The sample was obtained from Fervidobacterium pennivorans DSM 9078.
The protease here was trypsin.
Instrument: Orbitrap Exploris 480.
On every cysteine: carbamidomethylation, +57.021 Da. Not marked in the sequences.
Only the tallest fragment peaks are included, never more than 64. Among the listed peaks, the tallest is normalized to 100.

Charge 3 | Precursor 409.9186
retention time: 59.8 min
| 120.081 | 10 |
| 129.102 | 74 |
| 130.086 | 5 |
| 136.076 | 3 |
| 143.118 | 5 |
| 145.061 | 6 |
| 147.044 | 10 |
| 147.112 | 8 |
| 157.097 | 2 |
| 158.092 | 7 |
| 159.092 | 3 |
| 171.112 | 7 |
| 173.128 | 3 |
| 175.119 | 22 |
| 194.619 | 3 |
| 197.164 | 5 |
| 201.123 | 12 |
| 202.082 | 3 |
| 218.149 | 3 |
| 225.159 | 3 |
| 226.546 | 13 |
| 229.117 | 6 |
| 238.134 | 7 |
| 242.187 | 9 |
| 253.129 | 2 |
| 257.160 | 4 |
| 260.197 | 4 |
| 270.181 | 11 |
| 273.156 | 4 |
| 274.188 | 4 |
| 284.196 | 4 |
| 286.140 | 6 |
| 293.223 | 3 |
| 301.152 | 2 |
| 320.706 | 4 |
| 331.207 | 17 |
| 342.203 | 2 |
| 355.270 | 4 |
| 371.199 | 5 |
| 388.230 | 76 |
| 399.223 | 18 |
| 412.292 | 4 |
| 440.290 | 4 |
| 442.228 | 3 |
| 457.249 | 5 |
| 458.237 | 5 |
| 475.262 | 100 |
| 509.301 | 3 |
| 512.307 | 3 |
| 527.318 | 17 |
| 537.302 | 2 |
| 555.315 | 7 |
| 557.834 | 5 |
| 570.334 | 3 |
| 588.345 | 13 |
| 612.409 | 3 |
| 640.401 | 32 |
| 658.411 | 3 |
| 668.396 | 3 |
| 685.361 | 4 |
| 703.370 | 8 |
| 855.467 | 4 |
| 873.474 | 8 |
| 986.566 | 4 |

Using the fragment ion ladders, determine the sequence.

The precursor at m/z 409.9186, charge 3+, has a neutral mass of 1226.734 Da.

Starting from water plus a proton (19.018), the y series reads from the C-terminus:
y1 175.119: +156.101 = R
y2 274.188: +99.069 = V
y3 331.207: +57.019 = G
y4 388.230: +57.023 = G
y5 475.262: +87.032 = S
y6 588.345: +113.083 = L/I
y7 703.370: +115.025 = D
y9 873.474: +170.104 = tentatively A + V, or G + L/I, order unknown
y10 986.566: +113.092 = L/I
How far from the last y ion to MH+? 241.18 = tentatively K + L/I, order unknown

b ions read from the N-terminal end; the starting point is a proton (1.007):
b2 242.187: +241.180 = tentatively K + L/I, order unknown
b3 355.270: +113.083 = L/I
b4 412.292: +57.022 = G
b6 640.401: +228.109 = tentatively D + L/I, or E + V, or M + P, order unknown

From b 412.292, y 703.370 and the neutral mass: 113.09 = L/I

Sequence with mass gaps: <gap 241.180>LGLDLSGGVR. Read L as L or I.

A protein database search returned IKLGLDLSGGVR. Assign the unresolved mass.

241.180 Da is IK, whose residues add up to 241.179.
Whole peptide: calculated 1226.735 Da, measured 1226.734.

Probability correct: 99%
Peak labels: 129.102 (int. GV-CO), 143.118 (int. LG-CO), 145.061 (int. SG), 157.097 (int. GV), 158.092 (y1-NH3), 171.112 (int. LG), 173.128 (int. LS-CO), 175.119 (y1), 194.619 (y4^2), 201.123 (int. LS), 202.082 (int. SGG), 225.159 (b2-NH3), 229.117 (int. LD), 238.134 (y5^2), 242.187 (b2), 257.160 (y2-NH3), 274.188 (y2), 284.196 (int. LGL), 286.140 (int. GLD), 301.152 (int. SGGV), 320.706 (b6^2), 331.207 (y3), 342.203 (int. LDL), 355.270 (b3), 371.199 (y4-NH3), 388.230 (y4), 399.223 (int. LGLD), 412.292 (b4), 457.249 (y5-H2O), 458.237 (y5-NH3), 475.262 (y5), 527.318 (b11^2), 557.834 (y11^2), 570.334 (y6-H2O), 588.345 (y6), 612.409 (a6), 640.401 (b6), 685.361 (y7-H2O), 703.370 (y7), 855.467 (y9-H2O), 873.474 (y9), 986.566 (y10)